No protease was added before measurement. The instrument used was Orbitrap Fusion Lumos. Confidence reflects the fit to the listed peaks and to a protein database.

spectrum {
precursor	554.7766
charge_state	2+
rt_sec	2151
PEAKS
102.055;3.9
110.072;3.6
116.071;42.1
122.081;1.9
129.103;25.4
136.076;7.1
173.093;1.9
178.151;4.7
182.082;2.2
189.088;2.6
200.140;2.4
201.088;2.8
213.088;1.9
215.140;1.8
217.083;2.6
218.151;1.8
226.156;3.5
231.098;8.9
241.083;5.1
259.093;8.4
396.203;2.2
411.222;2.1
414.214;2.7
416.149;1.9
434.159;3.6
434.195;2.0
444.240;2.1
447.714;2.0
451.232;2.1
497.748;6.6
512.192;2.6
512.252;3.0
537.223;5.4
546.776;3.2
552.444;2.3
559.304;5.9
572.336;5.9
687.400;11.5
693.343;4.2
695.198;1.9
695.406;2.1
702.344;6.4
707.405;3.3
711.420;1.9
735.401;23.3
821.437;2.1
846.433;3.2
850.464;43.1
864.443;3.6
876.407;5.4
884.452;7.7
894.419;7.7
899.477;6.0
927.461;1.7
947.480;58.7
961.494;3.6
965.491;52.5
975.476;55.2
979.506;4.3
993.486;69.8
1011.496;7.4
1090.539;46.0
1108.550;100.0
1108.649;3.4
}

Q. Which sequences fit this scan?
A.
  EEYKRMGVP (confidence 0.99)

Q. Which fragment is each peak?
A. a1 (102.06); y1 (116.07); imm Y (136.08); y2 (215.14); a2 (231.10); b2-H2O (241.08); b2 (259.09); int. RMGV (444.24); b7++ (447.71); y5 (559.30); y6 (687.40); y7 (850.46); b7-H2O (876.41); b7 (894.42); y8-H2O (961.49); a8 (965.49); b8-H2O (975.48); y8 (979.51); b8 (993.49); prec (1108.55)

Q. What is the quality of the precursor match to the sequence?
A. The theoretical m/z is 554.7764, which gives an error of +0.3 ppm.

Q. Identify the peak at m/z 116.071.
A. The peak at m/z 116.071 comes from y1, that is, the last residue (P), charge 1+.

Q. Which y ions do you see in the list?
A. y1, y2, y5, y6, y7 and y8.

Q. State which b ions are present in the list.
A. b2, b7 and b8.